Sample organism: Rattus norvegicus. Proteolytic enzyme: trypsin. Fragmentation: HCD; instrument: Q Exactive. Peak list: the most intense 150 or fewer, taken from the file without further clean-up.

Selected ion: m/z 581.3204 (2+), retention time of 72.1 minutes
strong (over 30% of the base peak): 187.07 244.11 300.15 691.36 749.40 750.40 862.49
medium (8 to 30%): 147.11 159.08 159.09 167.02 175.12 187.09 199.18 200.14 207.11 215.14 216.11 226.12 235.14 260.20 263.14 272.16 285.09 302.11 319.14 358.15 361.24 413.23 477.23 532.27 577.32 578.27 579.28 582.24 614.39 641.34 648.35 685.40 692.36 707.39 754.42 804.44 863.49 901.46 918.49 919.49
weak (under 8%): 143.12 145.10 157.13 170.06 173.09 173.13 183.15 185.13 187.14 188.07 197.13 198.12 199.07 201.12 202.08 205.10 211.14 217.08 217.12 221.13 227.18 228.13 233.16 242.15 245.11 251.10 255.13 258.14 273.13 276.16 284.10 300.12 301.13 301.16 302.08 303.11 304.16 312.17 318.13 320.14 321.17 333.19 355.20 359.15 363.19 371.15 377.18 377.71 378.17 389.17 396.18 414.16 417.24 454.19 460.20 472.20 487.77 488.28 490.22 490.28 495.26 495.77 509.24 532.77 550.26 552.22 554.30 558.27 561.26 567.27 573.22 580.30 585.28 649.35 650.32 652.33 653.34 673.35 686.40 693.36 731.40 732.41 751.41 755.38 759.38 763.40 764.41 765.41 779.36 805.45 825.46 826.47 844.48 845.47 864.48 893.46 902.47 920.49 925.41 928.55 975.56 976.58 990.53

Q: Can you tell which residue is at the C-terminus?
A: The residue is lysine (K).

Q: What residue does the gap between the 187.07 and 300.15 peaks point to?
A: Spacing 113.08 -> leucine or isoleucine (L/I), residue mass 113.08.

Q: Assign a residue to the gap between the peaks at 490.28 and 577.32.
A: Spacing 87.04 -> serine (S), residue mass 87.03.

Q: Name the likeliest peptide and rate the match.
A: DALITASETLK, 99%

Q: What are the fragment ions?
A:
| m/z | ion |
|---|---|
| 749.40 | y7 |
| 862.49 | y8 |
| 300.15 | b3 |
| 750.40 | y7 iso1 |
| 187.07 | b2 |
| 863.49 | y8 iso1 |
| 648.35 | y6 |
| 159.08 | a2 |
| 147.11 | y1 |
| 577.32 | y5 |
| 361.24 | y3 |
| 260.20 | y2 |
| 272.16 | a3 |
| 301.16 | b3 iso1 |
| 649.35 | y6 iso1 |
| 188.07 | b2 iso1 |
| 300.12 | int(SET-H2O) |
| 844.48 | y8-H2O |
| 751.41 | y7 iso2 |
| 389.17 | int(TASE) |
| 490.28 | y4 |
| 318.13 | int(SET) |

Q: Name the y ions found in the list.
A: y1, y2, y3, y4, y5, y6, y7 and y8.

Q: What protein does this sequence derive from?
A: Structural maintenance of chromosomes protein (Smc4, A0A8I5ZMN6), residues 523 to 533 (other genes whose proteins hold it: 1).